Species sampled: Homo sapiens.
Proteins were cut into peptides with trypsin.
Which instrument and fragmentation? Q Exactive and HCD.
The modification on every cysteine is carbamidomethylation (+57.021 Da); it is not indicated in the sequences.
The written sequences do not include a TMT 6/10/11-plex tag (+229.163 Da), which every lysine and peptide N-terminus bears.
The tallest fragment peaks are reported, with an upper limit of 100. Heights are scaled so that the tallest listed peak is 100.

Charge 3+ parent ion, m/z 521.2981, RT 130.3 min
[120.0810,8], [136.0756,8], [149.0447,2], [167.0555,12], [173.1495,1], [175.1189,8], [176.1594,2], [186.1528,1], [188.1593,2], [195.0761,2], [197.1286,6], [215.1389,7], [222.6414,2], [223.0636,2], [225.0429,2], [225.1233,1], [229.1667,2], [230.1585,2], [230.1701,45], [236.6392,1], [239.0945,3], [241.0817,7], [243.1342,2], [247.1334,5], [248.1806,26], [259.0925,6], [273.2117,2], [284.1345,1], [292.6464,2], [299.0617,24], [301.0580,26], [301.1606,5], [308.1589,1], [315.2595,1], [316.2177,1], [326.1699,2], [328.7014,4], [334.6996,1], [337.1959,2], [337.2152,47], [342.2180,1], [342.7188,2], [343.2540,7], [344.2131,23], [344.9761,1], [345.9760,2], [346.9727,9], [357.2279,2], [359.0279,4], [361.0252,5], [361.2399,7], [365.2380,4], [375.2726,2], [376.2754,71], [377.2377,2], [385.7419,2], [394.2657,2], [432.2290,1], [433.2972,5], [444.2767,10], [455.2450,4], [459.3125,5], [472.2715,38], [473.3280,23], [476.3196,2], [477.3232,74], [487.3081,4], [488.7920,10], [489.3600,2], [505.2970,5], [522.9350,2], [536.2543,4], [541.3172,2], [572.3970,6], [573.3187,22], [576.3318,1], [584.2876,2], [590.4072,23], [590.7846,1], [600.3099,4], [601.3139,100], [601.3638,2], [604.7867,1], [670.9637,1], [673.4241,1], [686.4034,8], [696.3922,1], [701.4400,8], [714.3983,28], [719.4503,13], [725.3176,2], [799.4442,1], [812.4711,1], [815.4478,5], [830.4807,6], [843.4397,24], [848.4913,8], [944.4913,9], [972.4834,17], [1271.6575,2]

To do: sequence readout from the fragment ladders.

With m/z 521.2981 and charge 3+, the precursor has a neutral mass of 1560.872 Da.

The y series is read from the C-terminus and starts from water plus a proton (19.018):
y1 376.2754: +357.2576 = K(+229.16)
y2 477.3232: +101.0478 = T
y3 590.4072: +113.0840 = L/I
y4 719.4503: +129.0431 = E
y5 848.4913: +129.0410 = E
MH+ - last y ion: 713.39 = a gap that this step does not resolve

The b ions, taken from the N-terminus, build up from a proton (1.007):
b1 344.2131: +343.2058 = N with the terminal +229.16
b2 472.2715: +128.0584 = Q
b3 601.3139: +129.0424 = E
b4 714.3983: +113.0844 = L/I
b5 843.4397: +129.0414 = E
b6 972.4834: +129.0437 = E
Delta mass, final b ion to full peptide (MH+ minus water): 571.39 = a gap that this step does not resolve

Peptide: NQEIEELTK | calculated mass: 1560.876 Da. Telling L from I takes more than these masses.

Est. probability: 99%
Marked peaks: 197.1286 internal-LT-H2O, 215.1389 internal-LT, 225.1233 internal-EI-H2O, 230.1585 y2-H2O++, 230.1701 whole tag, 241.0817 internal-EE-H2O, 243.1342 internal-EI, 259.0925 internal-EE, 316.2177 a1+, 344.2131 b1+, 376.2754 y1+, 444.2767 a2+, 455.2450 b2-NH3+, 459.3125 y2-H2O+, 472.2715 b2+, 477.3232 y2+, 572.3970 y3-H2O+, 573.3187 a3+, 584.2876 b3-NH3+, 590.4072 y3+, 601.3139 b3+, 686.4034 a4+, 696.3922 b4-H2O+, 701.4400 y4-H2O+, 714.3983 b4+, 719.4503 y4+, 815.4478 a5+, 830.4807 y5-H2O+, 843.4397 b5+, 848.4913 y5+, 944.4913 a6+, 972.4834 b6+